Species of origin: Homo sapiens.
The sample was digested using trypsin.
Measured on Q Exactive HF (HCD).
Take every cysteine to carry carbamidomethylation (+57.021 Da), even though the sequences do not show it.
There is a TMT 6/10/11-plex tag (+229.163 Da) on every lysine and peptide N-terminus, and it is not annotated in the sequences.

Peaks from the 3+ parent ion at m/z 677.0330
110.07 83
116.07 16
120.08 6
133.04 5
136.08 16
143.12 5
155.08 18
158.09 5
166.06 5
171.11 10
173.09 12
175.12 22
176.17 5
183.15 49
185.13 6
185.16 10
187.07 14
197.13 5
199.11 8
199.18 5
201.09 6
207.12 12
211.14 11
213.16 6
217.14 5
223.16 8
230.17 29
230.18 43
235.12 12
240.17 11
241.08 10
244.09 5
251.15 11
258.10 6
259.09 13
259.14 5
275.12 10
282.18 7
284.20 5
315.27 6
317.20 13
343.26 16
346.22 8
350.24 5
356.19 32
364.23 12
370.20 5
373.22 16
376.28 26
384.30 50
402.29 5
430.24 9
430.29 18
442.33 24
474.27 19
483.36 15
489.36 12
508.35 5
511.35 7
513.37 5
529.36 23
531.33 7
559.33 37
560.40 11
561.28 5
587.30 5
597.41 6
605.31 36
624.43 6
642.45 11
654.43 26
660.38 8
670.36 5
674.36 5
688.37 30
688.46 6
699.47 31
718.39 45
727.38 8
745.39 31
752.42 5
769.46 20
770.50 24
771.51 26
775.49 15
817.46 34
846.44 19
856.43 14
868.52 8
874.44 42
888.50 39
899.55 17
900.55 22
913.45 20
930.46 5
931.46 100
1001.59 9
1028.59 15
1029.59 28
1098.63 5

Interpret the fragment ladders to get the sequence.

With a charge of 3+, the precursor at m/z 677.0330 amounts to 2028.077 Da as a neutral molecule.

y series (read from the C-terminus; start 19.018, water plus a proton):
y1 175.12: +156.10 = R
y3 373.22: +198.10 = a gap, perhaps P + T
y4 474.27: +101.05 = T
y5 605.31: +131.04 = M
y6 718.39: +113.08 = L/I
y7 817.46: +99.07 = V
y8 888.50: +71.04 = A
y9 1001.59: +113.09 = L/I
y10 1098.63: +97.04 = P
Mass difference, last y ion to MH+: 930.45 = an unresolved gap

Starting from a proton (1.007), the b series reads from the N-terminus:
b1 317.20: +316.19 = S with the terminal +229.16
b2 430.29: +113.09 = L/I
b3 559.33: +129.04 = E
b4 688.37: +129.04 = E
b5 745.39: +57.02 = G
b6 874.44: +129.05 = E
b7 931.46: +57.02 = G

Sequence with mass gaps: SLEEGEGPLAVLMT[198.10 Da]R. Leu and Ile weigh the same, so both are written L.

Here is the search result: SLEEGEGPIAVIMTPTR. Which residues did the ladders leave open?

198.10: PT, 198.100 by calculation
Whole peptide: calculated 2028.076 Da, measured 2028.077.

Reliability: 0.99
Fragment ions:
- 158.09: y1-17
- 175.12: y1
- 230.17: intact tag
- 244.09: int. GEG
- 259.14: y2-17
- 282.18: int. PIA
- 284.20: int. IAV
- 317.20: b1
- 356.19: y3-17
- 373.22: y3
- 402.29: a2
- 430.29: b2
- 474.27: y4
- 531.33: a3
- 559.33: b3
- 587.30: y5-18
- 605.31: y5
- 660.38: a4
- 670.36: b4-18
- 688.37: b4
- 718.39: y6
- 727.38: b5-18
- 745.39: b5
- 817.46: y7
- 846.44: a6
- 856.43: b6-18
- 874.44: b6
- 888.50: y8
- 913.45: b7-18
- 931.46: b7
- 1001.59: y9
- 1098.63: y10